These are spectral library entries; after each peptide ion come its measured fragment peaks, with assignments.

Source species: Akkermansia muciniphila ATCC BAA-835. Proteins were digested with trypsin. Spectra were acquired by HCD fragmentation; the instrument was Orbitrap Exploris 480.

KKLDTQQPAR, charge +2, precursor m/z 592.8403
[101.107, 0.080] a1+
[103.168, 0.034]
[129.102, 0.525]
[129.114, 0.037] immonium R
[152.057, 0.061]
[155.082, 0.022]
[158.093, 0.026] y1-NH3+
[175.119, 0.193] y1+
[177.834, 0.017]
[182.277, 0.019]
[197.165, 0.031]
[222.161, 0.053]
[240.170, 0.079] b2-NH3+
[242.186, 0.018] internal KL
[244.166, 0.110]
[255.831, 0.018]
[257.197, 0.140] b2+
[273.138, 0.025]
[285.012, 0.040]
[288.137, 0.024]
[290.136, 0.029]
[326.183, 0.028] y3-NH3+
[331.197, 0.031]
[332.201, 0.067]
[343.211, 0.133] y3+
[350.139, 0.019]
[352.271, 0.040] b3-H2O+
[355.071, 0.128]
[370.281, 0.078] b3+
[403.206, 0.024]
[412.211, 0.079]
[418.193, 0.028]
[471.269, 0.056] y4+
[472.262, 0.020]
[485.304, 0.093] b4+
[519.788, 0.023] y9-H2O++
[520.288, 0.045] y9-NH3++
[528.793, 0.474] y9++
[549.215, 0.025]
[558.262, 0.035]
[563.292, 0.024]
[575.297, 0.110]
[575.819, 0.040]
[576.304, 0.118]
[583.834, 0.129] parent-H2O++
[584.330, 0.291] parent-NH3++
[599.332, 0.067] y5+
[698.189, 0.021]
[700.372, 0.359] y6+
[714.415, 0.039] b6+
[815.401, 0.447] y7+
[842.478, 0.051] b7+
[910.466, 0.025] y8-H2O+
[928.484, 1.000] y8+
[928.721, 0.041]
[1010.564, 0.023] b9+
[1011.566, 0.025] b9+ iso1
[1056.576, 0.249] y9+
[1067.581, 0.020]
Confidence: secure, 99%